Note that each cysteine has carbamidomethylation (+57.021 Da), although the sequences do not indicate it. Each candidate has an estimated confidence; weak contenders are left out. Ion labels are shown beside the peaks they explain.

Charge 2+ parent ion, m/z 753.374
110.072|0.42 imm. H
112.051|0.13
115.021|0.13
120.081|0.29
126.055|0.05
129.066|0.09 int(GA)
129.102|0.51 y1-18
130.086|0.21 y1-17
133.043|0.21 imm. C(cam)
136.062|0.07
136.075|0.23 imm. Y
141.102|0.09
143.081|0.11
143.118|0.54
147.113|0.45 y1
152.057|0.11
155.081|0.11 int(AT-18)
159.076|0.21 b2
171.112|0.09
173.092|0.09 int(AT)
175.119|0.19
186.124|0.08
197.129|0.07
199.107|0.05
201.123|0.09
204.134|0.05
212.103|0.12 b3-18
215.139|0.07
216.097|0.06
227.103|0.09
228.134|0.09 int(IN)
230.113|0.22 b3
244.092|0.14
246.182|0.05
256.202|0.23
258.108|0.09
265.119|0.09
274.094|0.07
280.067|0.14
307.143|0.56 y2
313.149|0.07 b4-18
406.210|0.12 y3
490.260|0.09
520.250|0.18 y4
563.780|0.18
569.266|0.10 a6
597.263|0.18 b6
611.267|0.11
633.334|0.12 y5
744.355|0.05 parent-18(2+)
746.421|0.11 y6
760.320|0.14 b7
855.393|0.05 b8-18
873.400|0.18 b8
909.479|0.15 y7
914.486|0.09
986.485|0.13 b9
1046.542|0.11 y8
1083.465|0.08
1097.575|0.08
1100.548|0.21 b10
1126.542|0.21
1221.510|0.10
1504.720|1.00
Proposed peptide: TGATEHYLINVCK
Confidence in the match: almost certain
Lower-ranked matches: n/a
Backbone bonds with an ion: 10 of 12; Protein: Cation-independent mannose-6-phosphate receptor (Igf2r, Q07113); Protein positions: 1390-1402; Order not shown by the fragments: T1-G2, T4-E5

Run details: Sample species: Mus musculus. Conditions of this sample: strain: NOD; material: pancreatic islets. The protease used was trypsin. The instrument in this experiment was timsTOF. Fragments with a clear isotope pattern were recalculated as singly charged ions.